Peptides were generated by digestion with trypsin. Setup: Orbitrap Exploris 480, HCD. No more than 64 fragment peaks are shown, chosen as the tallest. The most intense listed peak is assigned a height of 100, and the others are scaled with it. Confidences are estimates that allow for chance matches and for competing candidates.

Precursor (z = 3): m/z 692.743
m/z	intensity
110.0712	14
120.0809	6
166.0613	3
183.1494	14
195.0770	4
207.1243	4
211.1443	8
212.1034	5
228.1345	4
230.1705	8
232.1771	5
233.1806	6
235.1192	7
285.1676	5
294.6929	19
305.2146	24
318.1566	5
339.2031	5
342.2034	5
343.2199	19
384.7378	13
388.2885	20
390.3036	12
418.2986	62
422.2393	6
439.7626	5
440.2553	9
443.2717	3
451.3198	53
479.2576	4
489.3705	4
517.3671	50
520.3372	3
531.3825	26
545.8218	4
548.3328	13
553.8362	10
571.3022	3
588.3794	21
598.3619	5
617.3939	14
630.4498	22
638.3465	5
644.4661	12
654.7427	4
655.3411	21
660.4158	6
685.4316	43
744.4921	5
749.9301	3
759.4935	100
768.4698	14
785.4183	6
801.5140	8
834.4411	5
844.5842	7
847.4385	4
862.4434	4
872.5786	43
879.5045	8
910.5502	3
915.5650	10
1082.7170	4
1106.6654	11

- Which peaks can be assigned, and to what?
  - y1, 451.3198
- y2, 588.3794
- y2^2, 294.6929
- y3, 685.4316
- y3^2, 343.2199
- b1, 418.2986
- b2, 531.3825
- b3, 644.4661
- b4, 759.4935
- b5, 872.5786
- b7, 1082.7170
- y4-H3PO4, 768.4698
- y4-H3PO4^2, 384.7378
- y7-H3PO4, 1106.6654
- y7-H3PO4^2, 553.8362
- a1, 390.3036
- a5, 844.5842
- int. IP-CO, 183.1494
- int. PH-CO, 207.1243
- int. IP, 211.1443
- int. PH, 235.1192
- int. PLQ, 339.2031
- int. LLD, 342.2034
- imm H, 110.0712
- intact tag, 305.2146

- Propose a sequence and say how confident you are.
  * (+304.21)-LLLDIPLQT(+79.97)PHK(+304.21) | 99%

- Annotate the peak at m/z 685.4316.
  That peak, m/z 685.4316, is y3: the last 3 residues (PHK), charge 1+.